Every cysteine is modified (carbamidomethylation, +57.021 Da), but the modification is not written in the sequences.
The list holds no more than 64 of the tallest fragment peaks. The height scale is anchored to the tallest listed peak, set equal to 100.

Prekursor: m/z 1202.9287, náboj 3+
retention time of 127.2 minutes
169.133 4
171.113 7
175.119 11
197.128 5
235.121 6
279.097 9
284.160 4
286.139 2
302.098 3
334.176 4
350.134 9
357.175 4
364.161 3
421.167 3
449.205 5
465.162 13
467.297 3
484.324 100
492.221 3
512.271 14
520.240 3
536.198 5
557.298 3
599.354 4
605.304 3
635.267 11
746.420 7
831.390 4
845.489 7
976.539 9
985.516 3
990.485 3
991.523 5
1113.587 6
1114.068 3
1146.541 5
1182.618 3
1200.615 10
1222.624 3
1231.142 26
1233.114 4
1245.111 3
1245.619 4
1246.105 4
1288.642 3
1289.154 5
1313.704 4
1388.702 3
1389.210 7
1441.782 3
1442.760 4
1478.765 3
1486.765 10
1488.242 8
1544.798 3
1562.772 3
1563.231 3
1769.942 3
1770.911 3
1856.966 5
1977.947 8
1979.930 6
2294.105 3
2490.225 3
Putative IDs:
* VAYDADPVSLDPHEQLSGGTLQLSHMVFDPLVR 0.99
Mods: none
Calculated monoisotopic mass: 3605.7824 Da
Mass error: -5.0 ppm
Bond coverage: 23 of 32
Precursor neutral mass: 3605.764 Da
Stretches of unproven order: V1-A2, P7-V8, S9-L10, E14-Q15, G18-L21, P30-V32
Assigned peaks: 169.13 -> int. PV-CO, 171.11 -> b2, 175.12 -> y1, 197.13 -> int. PV, 235.12 -> int. PH, 279.10 -> int. YD, 284.16 -> int. PVS, 302.10 -> int. DAD, 334.18 -> b3, 350.13 -> int. AYD, 364.16 -> int. PHE, 449.21 -> b4, 465.16 -> int. YDAD, 467.30 -> y4-NH3, 484.32 -> y4, 492.22 -> int. PHEQ, 512.27 -> int. PVSLD, 520.24 -> b5, 557.30 -> y9^2, 599.35 -> y5, 605.30 -> int. PHEQL, 635.27 -> b6, 746.42 -> y6, 831.39 -> b8, 845.49 -> y7, 976.54 -> y8, 985.52 -> y18^2, 1113.59 -> y9, 1114.07 -> y20^2, 1146.54 -> b11, 1182.62 -> y21^2, 1200.62 -> y10, 1222.62 -> y22-NH3^2, 1231.14 -> y22^2, 1288.64 -> y23^2, 1289.15 -> y23^2 iso1, 1313.70 -> y11, 1388.70 -> y25^2, 1389.21 -> y25^2 iso1, 1441.78 -> y12, 1486.77 -> y27^2, 1769.94 -> y16, 1856.97 -> y17, 2294.11 -> b22

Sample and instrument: Species listed for the study: Alteromonas macleodii and Ruegeria pomeroyi DSS-3. Sample details: strain: DSS-3; material: cells; medium: acetate. Enzymatic digestion was performed using trypsin. The mass spectrometer was Orbitrap Fusion.